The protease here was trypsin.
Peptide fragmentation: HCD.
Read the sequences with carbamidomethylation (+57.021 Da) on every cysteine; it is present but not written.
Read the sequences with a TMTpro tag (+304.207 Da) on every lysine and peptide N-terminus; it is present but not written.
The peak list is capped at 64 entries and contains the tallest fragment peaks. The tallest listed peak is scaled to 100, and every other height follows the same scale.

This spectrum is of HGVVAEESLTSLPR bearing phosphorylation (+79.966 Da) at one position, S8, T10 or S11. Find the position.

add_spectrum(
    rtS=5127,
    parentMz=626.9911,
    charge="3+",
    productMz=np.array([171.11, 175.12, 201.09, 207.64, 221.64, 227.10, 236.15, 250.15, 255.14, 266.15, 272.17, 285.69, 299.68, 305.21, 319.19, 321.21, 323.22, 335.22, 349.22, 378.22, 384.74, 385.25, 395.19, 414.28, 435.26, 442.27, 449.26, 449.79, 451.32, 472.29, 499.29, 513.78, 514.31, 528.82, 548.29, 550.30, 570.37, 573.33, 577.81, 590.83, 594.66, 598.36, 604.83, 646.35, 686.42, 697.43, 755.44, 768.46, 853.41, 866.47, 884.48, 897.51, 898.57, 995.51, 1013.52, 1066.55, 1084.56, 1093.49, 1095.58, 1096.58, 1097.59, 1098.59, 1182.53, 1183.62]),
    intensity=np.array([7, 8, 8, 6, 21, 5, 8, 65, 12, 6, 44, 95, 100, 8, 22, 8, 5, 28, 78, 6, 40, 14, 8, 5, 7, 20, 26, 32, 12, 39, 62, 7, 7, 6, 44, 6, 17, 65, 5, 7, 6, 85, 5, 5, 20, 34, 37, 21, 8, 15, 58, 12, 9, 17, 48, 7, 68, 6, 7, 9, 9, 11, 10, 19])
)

When tested against y5 at 573.33 and y6 at 686.42, the placement at S8 holds and the placement at T10 does not. Ion(s) y4 at 472.29, y5 at 573.33 and y6 at 686.42: match for S8, no match for S11. The answer is S8, corresponding to HGVVAEES(+79.97)LTSLPR.

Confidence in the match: 99%
Assigned peaks: {"internal-VA": 171.11, "y1": 175.12, "internal-AE": 201.09, "b1(2+)": 221.64, "b2(2+)": 250.15, "y2-17": 255.14, "y2": 272.17, "b3(2+)": 299.68, "intact tag": 305.21, "b4(2+)": 349.22, "y7-98(2+)": 378.22, "b5(2+)": 384.74, "y3": 385.25, "a1": 414.28, "b1": 442.27, "b6(2+)": 449.26, "y4": 472.29, "b2": 499.29, "b7(2+)": 513.78, "b8-98(2+)": 548.29, "a3": 570.37, "y5": 573.33, "b3": 598.36, "b9-98(2+)": 604.83, "y6": 686.42, "b4": 697.43, "y7-98": 755.44, "b5": 768.46, "y7": 853.41, "y8-98": 884.48, "b6": 897.51, "y9-98": 1013.52, "y10-98": 1084.56, "y9-18": 1093.49, "b8-98": 1095.58, "b8-98 iso1": 1096.58, "b8-98 iso2": 1097.59, "b8-98 iso3": 1098.59, "y10": 1182.53, "y11-98": 1183.62}